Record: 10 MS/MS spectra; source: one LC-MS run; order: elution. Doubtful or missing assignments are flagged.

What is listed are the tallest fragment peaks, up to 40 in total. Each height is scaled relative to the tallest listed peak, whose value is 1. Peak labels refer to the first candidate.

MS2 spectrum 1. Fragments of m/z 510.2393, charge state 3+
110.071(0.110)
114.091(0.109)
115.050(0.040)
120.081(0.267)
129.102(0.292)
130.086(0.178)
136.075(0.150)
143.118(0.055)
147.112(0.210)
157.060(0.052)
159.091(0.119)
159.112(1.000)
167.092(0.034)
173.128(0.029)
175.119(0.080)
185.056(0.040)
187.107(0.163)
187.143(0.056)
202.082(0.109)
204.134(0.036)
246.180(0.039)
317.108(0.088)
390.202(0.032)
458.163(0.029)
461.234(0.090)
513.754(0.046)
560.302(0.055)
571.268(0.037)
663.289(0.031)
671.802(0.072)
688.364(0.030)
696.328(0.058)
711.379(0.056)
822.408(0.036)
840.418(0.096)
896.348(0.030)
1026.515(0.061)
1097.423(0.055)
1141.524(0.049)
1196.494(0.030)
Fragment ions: 147.112 [y1 +K], 246.180 [y2 +V], 159.112 [y3^2 +A], 711.379 [y6 +EH(cam)A], 840.418 [y7 +E], 513.754 [y8^2 +W], 1141.524 [y9 +D], 571.268 [y9^2], 671.802 [y11^2 +SN], 187.107 [b2 +SV], 129.102 [y1-18], 130.086 [y1-17], 822.408 [y7-18], 663.289 [y11-17^2], 202.082 [SN internal], 317.108 [SND internal], 110.071 [imm. H], 159.091 [imm. W]
Hits:
#1 SVSNDWEEH(cam)AAVK [50%]
#2 SVSNDWEE(cam)HAAVK [25%]
The doubt is over which residue is modified.

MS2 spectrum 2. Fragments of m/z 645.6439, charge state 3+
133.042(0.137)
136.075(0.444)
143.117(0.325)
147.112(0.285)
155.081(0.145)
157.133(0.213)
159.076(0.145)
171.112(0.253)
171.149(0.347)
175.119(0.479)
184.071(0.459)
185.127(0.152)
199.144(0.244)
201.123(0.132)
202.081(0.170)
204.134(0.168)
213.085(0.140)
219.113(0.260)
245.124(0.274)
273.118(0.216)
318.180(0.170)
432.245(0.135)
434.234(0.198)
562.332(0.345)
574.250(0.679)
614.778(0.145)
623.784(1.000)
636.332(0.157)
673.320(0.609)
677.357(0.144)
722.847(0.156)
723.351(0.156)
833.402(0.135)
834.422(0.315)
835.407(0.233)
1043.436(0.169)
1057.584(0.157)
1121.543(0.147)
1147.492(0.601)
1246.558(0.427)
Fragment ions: 175.119 [y1 +R], 434.234 [y4 +GTT], 562.332 [y5 +K], 677.357 [y6 +D], 1147.492 [y10], 574.250 [y10^2], 1246.558 [y11 +V], 623.784 [y11^2], 673.320 [y12^2 +V], 722.847 [y13^2 +V], 202.081 [b3 +GSG], 273.118 [b4 +A], 1043.436 [y9-17], 614.778 [y11-18^2], 184.071 [b3-18], 245.124 [a4], 143.117 [AV-28 internal], 159.076 [GT internal], 171.112 [AV internal], 171.149 [VV-28 internal], 199.144 [VV internal], 219.113 [AF internal], 318.180 [FAV internal], 723.351 [y13^2 M+1]
Hits:
#1 GSGAFAVVVSH(ox)DDDKGTTR [70%]

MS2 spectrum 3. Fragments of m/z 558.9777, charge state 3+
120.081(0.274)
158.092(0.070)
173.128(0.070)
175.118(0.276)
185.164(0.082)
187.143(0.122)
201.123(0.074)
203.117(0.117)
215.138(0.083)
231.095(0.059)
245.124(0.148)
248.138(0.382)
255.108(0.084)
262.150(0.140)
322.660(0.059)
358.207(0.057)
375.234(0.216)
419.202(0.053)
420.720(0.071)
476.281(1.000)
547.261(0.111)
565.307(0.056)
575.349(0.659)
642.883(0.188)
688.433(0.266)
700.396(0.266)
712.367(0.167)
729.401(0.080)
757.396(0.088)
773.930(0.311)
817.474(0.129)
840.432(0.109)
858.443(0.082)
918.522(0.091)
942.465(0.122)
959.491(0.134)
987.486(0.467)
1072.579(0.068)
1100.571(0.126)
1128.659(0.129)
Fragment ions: 175.118 [y1 +R], 262.150 [y2 +S], 375.234 [y3 +L], 476.281 [y4 +T], 575.349 [y5 +V], 688.433 [y6 +L], 817.474 [y7 +E], 918.522 [y8 +T], 1128.659 [y10 +PI], 642.883 [y11^2 +R], 700.396 [y12^2 +D], 773.930 [y13^2 +F], 547.261 [b4], 322.660 [b5^2 +P], 757.396 [b6 +I], 858.443 [b7 +T], 987.486 [b8 +E], 1100.571 [b9 +L], 158.092 [y1-17], 245.124 [y2-17], 358.207 [y3-17], 840.432 [b7-18], 420.720 [b7-18^2], 248.138 [a2], 729.401 [a6], 959.491 [a8], 1072.579 [a9], 173.128 [VT-28 internal], 187.143 [IT-28 internal], 201.123 [VT internal], 215.138 [IT internal], 231.095 [TE internal], 419.202 [FDR internal], 120.081 [imm. F]
Hits:
#1 (cam)-AFDRPITELVTLSR [90%]
Calculated monoisotopic mass: 1673.9101 Da
Error: +0.7 ppm
Source protein: Uncharacterized protein (PHATRDRAFT_44488, B7FUA4)

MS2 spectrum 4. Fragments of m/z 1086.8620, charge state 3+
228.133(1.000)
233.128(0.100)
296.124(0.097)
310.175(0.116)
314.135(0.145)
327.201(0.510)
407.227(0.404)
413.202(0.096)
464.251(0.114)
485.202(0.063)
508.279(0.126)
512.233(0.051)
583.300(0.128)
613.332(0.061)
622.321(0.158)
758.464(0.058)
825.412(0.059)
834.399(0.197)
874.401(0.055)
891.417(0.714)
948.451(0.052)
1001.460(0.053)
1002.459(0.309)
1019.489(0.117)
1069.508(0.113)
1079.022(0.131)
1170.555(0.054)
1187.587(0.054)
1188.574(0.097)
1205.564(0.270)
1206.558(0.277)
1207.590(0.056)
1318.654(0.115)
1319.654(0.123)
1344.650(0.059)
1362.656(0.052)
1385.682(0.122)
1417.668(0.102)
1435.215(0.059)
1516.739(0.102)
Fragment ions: none
Hits: no confident match

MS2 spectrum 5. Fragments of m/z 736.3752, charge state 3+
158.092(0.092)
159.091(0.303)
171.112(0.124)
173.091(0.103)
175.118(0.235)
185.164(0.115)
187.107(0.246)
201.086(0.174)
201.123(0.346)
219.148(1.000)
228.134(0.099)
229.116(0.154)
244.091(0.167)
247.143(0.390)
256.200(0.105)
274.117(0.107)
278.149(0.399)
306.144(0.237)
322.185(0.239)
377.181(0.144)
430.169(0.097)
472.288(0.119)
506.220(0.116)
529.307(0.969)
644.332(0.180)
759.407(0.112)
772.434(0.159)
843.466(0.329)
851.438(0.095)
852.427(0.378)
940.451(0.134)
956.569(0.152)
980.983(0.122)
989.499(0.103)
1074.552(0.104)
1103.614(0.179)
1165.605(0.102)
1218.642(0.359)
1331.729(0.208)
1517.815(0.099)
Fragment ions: 175.118 [y1 +R], 472.288 [y4 +PSI], 644.332 [y5 +D(cam)], 772.434 [y6 +K], 843.466 [y7 +A], 1103.614 [y9 +FL], 1218.642 [y10 +D], 1331.729 [y11 +I], 1517.815 [y12 +W], 759.407 [y12^2], 980.983 [y16^2], 247.143 [b2 +FV], 158.092 [y1-17], 228.134 [y4-17^2], 219.148 [a2], 171.112 [VA internal], 173.091 [AE-28 internal], 201.086 [AE internal], 201.123 [SI internal], 229.116 [ID internal], 244.091 [EN internal], 430.169 [NEW internal], 159.091 [imm. W]
Hits:
#1 FVAENEWIDFLAKD(cam)PSIR [50%]

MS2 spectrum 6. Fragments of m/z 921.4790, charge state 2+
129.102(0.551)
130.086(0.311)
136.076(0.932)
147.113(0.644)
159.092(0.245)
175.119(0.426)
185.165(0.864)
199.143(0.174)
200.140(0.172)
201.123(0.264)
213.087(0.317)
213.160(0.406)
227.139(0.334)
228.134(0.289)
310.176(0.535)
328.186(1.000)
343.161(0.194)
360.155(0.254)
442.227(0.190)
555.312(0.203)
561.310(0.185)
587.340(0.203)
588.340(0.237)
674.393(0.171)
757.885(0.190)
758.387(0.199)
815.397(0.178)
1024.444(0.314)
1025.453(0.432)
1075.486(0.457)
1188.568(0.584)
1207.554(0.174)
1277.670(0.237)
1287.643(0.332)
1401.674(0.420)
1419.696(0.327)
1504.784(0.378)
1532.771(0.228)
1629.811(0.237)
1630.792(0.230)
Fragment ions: 147.113 [y1 +K], 310.176 [y2 +Y], 1075.486 [y8], 1188.568 [y9 +I], 1287.643 [y10 +V], 1401.674 [y11 +N], 757.885 [y12^2 +L], 815.397 [y13^2 +D], 213.160 [b2 +LV], 328.186 [b3 +D], 555.312 [b5 +LN], 1419.696 [b12], 1532.771 [b13 +L], 129.102 [y1-18], 130.086 [y1-17], 185.165 [a2], 1504.784 [a13], 200.140 [LN-28 internal], 228.134 [LN internal], 343.161 [DLN internal], 442.227 [VDLN internal], 136.076 [imm. Y], 758.387 [y12^2 M+1]
Hits:
#1 LVDLNVIEQC(cam)VNLYK with a sodium ion in place of a proton (+21.982 Da) (unlocalised) [90%]
Source protein: Carbonic anhydrase (CA, Q945G8)

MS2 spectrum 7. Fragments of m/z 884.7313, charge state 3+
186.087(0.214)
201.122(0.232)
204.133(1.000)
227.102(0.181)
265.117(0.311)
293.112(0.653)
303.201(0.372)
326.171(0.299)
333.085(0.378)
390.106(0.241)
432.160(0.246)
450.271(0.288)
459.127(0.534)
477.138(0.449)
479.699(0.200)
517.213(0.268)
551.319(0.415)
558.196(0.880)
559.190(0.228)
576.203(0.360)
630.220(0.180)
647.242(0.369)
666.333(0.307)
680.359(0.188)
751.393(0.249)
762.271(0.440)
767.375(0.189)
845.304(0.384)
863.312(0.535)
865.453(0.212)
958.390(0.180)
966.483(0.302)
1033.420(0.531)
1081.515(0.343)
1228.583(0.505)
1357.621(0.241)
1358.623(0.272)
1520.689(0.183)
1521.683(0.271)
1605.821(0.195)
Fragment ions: 204.133 [y2 +GK], 303.201 [y3 +V], 450.271 [y4 +F], 551.319 [y5 +T], 680.359 [y6 +E], 751.393 [y7 +A], 966.483 [y9 +TN], 1081.515 [y10 +D], 1228.583 [y11 +F], 1357.621 [y12 +E], 1520.689 [y13 +Y], 333.085 [b2 +(cam)-C(cam)D], 390.106 [b3 +G], 477.138 [b4 +S], 576.203 [b5 +V], 647.242 [b6 +A], 762.271 [b7 +D], 863.312 [b8 +T], 1033.420 [b10 +LG], 459.127 [b4-18], 558.196 [b5-18], 845.304 [b8-18], 958.390 [b9-18], 186.087 [NA internal], 265.117 [YE-28 internal], 293.112 [YE internal], 1358.623 [y12 M+1], 1521.683 [y13 M+1]
Hits:
#1 (cam)-C(cam)DGSVADTLGVYEFDTNAETFVGK [75%]

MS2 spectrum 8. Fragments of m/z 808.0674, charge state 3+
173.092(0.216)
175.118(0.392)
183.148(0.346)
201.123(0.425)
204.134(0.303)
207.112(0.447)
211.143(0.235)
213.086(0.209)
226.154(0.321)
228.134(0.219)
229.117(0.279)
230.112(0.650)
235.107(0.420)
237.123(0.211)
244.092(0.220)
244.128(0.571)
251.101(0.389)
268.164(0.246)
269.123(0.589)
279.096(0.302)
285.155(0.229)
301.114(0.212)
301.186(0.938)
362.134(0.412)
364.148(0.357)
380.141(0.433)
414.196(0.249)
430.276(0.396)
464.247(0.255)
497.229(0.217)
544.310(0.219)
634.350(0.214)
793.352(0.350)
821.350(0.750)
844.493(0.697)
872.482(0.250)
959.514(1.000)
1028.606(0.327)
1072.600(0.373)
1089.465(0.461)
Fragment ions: none
Hits: no confident match

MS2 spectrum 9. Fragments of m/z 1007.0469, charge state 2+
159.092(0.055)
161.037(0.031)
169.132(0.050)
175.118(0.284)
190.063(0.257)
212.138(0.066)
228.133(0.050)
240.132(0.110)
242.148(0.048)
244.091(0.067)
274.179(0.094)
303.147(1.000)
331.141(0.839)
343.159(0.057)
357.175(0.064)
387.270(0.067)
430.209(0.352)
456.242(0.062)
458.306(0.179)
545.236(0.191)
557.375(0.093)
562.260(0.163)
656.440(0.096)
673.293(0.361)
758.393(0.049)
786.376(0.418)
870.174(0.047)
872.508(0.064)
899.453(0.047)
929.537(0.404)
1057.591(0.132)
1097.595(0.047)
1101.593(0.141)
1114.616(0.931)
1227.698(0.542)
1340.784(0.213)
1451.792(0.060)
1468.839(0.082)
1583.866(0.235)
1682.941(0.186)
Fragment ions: 175.118 [y1 +R], 387.270 [y3 +LV], 458.306 [y4 +A], 557.375 [y5 +V], 656.440 [y6 +V], 872.508 [y8 +SE], 929.537 [y9 +G], 1057.591 [y10 +Q], 1114.616 [y11 +G], 1227.698 [y12 +L], 1340.784 [y13 +L], 1468.839 [y14 +Q], 1583.866 [y15 +D], 1682.941 [y16 +V], 331.141 [b2 +(cam)-C(cam)I], 430.209 [b3 +V], 545.236 [b4 +D], 673.293 [b5 +Q], 786.376 [b6 +L], 899.453 [b7 +L], 1097.595 [y11-17], 190.063 [a1], 303.147 [a2], 242.148 [QL internal], 244.091 [DQ internal], 343.159 [VDQ internal], 357.175 [DQL internal], 456.242 [IVDQ internal]
Hits:
#1 (cam)-C(cam)IVDQLLGQGSEVVALVR [70%]

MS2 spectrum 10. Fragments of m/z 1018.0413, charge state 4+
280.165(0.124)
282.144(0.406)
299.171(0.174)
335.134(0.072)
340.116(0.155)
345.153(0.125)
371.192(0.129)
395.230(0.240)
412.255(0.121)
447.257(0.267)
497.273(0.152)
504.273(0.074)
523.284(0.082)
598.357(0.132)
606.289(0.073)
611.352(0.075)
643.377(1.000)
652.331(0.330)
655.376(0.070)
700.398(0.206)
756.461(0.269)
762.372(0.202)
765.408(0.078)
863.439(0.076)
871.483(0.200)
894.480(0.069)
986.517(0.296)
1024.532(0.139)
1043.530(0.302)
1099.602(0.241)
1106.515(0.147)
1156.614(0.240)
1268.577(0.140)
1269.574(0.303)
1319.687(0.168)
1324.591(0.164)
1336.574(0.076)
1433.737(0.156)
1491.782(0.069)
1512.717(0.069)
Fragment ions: none
Hits: unknown

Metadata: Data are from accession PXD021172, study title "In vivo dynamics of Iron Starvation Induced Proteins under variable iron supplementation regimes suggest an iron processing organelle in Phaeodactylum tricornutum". Taxon: Phaeodactylum tricornutum. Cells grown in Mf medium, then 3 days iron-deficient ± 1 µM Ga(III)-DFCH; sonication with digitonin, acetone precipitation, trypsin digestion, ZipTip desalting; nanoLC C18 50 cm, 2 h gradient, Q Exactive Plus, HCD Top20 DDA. Sample conditions: material: cells. Enzymatic digestion was performed using trypsin. What were the spectra measured on? Q Exactive Plus.